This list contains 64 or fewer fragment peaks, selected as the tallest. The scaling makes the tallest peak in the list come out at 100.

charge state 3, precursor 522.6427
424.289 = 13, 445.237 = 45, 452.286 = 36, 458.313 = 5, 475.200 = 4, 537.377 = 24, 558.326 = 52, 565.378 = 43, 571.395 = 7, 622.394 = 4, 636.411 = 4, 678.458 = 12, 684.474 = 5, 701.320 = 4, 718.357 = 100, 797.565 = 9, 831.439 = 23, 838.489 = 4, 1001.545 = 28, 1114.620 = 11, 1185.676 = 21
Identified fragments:
m/z 445.237: y4+
m/z 558.326: y5+
m/z 718.357: y6+
m/z 831.439: y7+
m/z 1001.545: y9+
m/z 1114.620: y10+
m/z 1185.676: y11+
m/z 452.286: b5+
m/z 565.378: b6+
m/z 622.394: b7+
m/z 701.320: y6-NH3+
m/z 424.289: a5+
m/z 537.377: a6+
m/z 475.200: internal-C[+57.0215]ISN
Assignment: AVPLALGLLC[+57.0215]ISNPK
Confidence: firm, 99%
Alternative assignments: none
PTMs: carbamidomethylation on C10 | Chemical formula: C71H124N18O19S | Monoisotopic mass: 1564.9011 Da | Mass error: +3.3 ppm | Explained intensity: 90% | Bond coverage: 8 of 14 | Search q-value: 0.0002 | Measured neutral mass: 1564.906 Da | Order not shown by the fragments: A1-L4, S12-K15

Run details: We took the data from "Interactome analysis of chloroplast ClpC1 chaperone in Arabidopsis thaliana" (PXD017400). The sample was obtained from Arabidopsis thaliana. Conditions of this sample: material: rosette leaf, StrepTactin affinity eluate. The protein sample was treated with trypsin for digestion. Instrument = Q Exactive.